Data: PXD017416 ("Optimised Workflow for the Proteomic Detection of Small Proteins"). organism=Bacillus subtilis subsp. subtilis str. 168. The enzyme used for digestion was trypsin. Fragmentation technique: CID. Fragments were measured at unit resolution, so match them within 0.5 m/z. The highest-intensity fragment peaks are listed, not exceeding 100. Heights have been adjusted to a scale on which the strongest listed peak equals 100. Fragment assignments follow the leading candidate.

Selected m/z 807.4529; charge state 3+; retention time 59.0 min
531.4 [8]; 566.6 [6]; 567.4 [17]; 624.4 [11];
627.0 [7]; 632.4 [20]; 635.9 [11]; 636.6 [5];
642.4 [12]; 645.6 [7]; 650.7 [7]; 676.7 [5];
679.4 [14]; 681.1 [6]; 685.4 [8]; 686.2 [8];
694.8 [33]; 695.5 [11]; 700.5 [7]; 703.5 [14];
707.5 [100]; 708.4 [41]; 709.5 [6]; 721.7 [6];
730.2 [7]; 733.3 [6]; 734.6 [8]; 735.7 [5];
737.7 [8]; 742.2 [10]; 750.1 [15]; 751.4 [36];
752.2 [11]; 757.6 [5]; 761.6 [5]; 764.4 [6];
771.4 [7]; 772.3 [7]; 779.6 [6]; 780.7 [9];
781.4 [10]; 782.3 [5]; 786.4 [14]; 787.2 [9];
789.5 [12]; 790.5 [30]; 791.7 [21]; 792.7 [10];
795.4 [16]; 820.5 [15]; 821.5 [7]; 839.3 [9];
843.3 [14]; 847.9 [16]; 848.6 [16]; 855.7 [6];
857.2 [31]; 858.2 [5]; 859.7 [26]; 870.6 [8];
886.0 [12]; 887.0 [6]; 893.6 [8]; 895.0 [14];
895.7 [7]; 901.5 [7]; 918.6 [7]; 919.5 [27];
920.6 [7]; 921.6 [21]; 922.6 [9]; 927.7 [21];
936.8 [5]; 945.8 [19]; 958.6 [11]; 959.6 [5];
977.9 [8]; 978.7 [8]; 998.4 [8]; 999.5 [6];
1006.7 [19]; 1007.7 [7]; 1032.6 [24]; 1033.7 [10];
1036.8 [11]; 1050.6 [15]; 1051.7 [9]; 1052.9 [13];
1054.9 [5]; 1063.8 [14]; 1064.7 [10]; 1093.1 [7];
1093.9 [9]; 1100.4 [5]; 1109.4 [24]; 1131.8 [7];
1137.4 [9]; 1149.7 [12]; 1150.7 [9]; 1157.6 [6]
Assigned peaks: b15++ (751.4); b14++ (694.8); y7 (790.5); y8 (919.5); b17++ (859.7); y9 (1032.6); y18++ (927.7); y5 (632.4); b10 (1006.7); b19++ (945.8); b5 (567.4); y6 (703.5); y12++ (679.4); b11 (1063.8); b18++ (895.0); y9 M+1 (1033.7); b11 M+1 (1064.7); y4 (531.4); b9 (893.6); y8 M+1 (920.6); y10 (1131.8); b10 M+1 (1007.7); y8-H2O (901.5); b7 (721.7)
Match: RIALLPGDGIGPEVLESATD[Carbamidomethyl]VLK - 0.65; another sequence or form - 0.35